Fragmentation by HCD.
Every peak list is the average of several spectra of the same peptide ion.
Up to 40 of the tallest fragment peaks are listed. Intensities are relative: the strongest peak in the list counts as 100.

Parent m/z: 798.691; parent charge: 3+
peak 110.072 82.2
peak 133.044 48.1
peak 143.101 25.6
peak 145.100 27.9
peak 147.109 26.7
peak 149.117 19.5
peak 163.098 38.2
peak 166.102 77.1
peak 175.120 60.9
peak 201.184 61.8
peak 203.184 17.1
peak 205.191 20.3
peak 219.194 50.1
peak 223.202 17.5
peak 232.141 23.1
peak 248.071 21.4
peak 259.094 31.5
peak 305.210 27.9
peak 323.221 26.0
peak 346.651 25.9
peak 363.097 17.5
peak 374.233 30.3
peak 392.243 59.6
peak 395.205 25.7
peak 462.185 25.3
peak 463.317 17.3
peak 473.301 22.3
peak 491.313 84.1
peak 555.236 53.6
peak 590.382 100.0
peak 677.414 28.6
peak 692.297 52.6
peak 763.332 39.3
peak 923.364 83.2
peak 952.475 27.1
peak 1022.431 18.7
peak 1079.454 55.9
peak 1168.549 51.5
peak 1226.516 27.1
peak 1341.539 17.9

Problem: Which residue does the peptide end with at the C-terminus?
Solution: Arginine, written R.

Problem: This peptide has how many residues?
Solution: 18 residues long.

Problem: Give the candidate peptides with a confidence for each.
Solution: {"[+304.2054]-SVVSC[+57.0215]DTDFGVC[+57.0215]AHC[+57.0215]YGR": "secure"}

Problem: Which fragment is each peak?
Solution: 175.12 = y1, 232.14 = y2, 395.21 = y3, 555.24 = y4, 692.30 = y5, 346.65 = y5 2+, 763.33 = y6, 923.36 = y7, 462.19 = y7 2+, 1022.43 = y8, 1079.45 = y9, 1226.52 = y10, 1341.54 = y11, 392.24 = b1, 491.31 = b2, 590.38 = b3, 677.41 = b4, 952.48 = b6, 1168.55 = b8, 473.30 = b2-H2O, 463.32 = a2, 248.07 = int SC[+57.0215], 363.10 = int SC[+57.0215]D, 110.07 = imm. H, 133.04 = imm. C(cam), 305.21 = intact tag

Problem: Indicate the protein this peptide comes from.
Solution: DNA-directed RNA polymerase subunit beta' (rpoC, P0A8T7), residues 884 to 901.